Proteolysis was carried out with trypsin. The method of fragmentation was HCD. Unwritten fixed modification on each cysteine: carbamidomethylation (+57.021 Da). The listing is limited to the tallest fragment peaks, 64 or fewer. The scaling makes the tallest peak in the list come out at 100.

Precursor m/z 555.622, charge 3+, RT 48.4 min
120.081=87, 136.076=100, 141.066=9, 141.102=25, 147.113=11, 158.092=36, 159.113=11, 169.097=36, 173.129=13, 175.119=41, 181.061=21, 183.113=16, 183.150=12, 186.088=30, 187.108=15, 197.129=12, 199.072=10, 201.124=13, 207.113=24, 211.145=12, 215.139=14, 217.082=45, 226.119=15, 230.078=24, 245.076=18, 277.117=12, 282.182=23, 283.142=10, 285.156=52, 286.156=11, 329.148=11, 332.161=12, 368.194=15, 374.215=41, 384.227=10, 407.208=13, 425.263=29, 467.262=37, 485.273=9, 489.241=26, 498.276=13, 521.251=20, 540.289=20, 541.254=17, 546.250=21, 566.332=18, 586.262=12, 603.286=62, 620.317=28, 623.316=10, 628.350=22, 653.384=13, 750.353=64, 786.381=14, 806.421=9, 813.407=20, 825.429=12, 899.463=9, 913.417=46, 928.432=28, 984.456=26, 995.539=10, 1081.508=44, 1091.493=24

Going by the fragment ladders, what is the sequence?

Precursor (3+) at m/z 555.622: neutral mass 1663.844 Da.

From a start of water plus a proton (19.018), the y ions read from the C-terminal end:
y1 175.119: +156.101 = R
y3 374.215: +199.096 = possibly A + Q (order not shown)
y4 489.241: +115.026 = D
y5 603.286: +114.045 = N
y6 750.353: +147.067 = F
y7 913.417: +163.064 = Y
y8 984.456: +71.039 = A
y9 1081.508: +97.052 = P
What remains between the final y ion and the whole peptide (MH+)? 583.34 = a stretch of undetermined residues

b series, N-terminal end first, starting from the mass of a proton (1.007):
b2 186.088: +185.081 = possibly A + N, or G + Q (order not shown)
b3 285.156: +99.068 = V
b4 384.227: +99.071 = V
b5 485.273: +101.046 = T

Between the cleavages of b 485.273 and y 1081.508, by the precursor mass: 99.08 = V

These steps get as far as [185.081 Da]VVTVPAYFND[199.096 Da]R, leaving the gaps open.

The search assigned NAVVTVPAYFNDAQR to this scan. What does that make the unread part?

NA weighs 185.080, for the gap of 185.081.
AQ weighs 199.096, for the gap of 199.096.
Peptide mass: 1663.832 Da (calculated).

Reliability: almost certain
Peak labels:
y(1) 175.119
y(3) 374.215
y(4) 489.241
y(5) 603.286
y(6) 750.353
y(7) 913.417
y(8) 984.456
y(9) 1081.508
y(9) 2+ 541.254
b(2) 186.088
b(3) 285.156
b(4) 384.227
b(5) 485.273
y(5)-NH3 586.262
b(5)-H2O 467.262
b(6)-H2O 566.332
a(2) 158.092
internal PA-CO 141.102
internal PA 169.097
internal VT-CO 173.129
internal VT-H2O 183.113
internal VP 197.129
internal VT 201.124
internal ND 230.078
internal PAY 332.161
immonium F 120.081
immonium Y 136.076